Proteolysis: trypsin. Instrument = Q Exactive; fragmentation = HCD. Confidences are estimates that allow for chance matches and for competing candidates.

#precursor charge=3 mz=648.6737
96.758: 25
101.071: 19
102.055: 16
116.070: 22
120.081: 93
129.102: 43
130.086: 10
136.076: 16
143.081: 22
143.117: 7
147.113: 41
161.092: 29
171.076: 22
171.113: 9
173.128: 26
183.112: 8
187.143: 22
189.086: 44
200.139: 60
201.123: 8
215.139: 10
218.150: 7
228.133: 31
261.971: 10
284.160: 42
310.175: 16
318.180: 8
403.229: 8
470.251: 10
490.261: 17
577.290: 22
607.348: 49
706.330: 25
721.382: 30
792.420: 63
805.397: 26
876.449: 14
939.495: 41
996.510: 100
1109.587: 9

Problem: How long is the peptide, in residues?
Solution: Number of residues: 19.

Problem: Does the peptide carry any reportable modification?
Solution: No, none.

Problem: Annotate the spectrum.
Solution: 147.113 = y(1); 218.150 = y(2); 403.229 = y(4); 490.261 = y(5); 577.290 = y(6); 706.330 = y(7); 805.397 = y(8); 876.449 = y(9); 228.133 = b(2); 129.102 = y(1)-H2O; 130.086 = y(1)-NH3; 201.123 = y(2)-NH3; 200.139 = a(2); 101.071 = Imm-Q; 102.055 = Imm-E

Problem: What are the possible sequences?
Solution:
#1 NLLELQAQSAAVESSGQAK | very strong, 99%